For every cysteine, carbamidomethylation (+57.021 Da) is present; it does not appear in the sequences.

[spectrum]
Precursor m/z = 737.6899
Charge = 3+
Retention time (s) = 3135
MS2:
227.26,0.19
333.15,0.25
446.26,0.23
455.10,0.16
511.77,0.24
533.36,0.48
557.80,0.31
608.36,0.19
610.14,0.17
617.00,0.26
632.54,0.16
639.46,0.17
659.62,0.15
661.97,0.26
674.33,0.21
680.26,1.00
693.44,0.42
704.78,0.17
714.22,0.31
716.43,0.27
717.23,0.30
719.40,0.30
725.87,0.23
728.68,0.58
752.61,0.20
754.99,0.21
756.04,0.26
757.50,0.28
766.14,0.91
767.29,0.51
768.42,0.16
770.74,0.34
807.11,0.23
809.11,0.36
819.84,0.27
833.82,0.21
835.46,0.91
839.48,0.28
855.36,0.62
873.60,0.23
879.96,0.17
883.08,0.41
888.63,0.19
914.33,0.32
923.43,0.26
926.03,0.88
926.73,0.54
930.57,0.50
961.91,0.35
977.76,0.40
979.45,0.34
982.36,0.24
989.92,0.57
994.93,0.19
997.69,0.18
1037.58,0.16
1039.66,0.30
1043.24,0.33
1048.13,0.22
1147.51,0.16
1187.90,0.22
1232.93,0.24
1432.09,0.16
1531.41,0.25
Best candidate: [Gln->pyro-Glu]-QTDKPFM[Oxidation]MPIEDVFSITGR
Probability: 55%
Other contenders: [Gln->pyro-Glu]-QTDKPFMM[Oxidation]PIEDVFSITGR (45%)
From protein: Elongation factor Tu (tuf, A0A2T5IP87) | Position in protein: 206-224 | Protein's organism: Trichococcus patagoniensis
Fragment ions under the best match: 680.26: y6, 766.14: b13 2+, 533.36: y5, 717.23: b12 2+, 757.50: b13-H2O 2+, 333.15: y3, 446.26: y4, 608.36: y11-H2O 2+, 659.62: b11 2+

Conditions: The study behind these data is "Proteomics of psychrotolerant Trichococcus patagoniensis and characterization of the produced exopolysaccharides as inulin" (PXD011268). The sample was obtained from Trichococcus patagoniensis. Cleaved with trypsin. Instrument: LTQ Orbitrap, CID. Fragment tolerance: 0.5 m/z.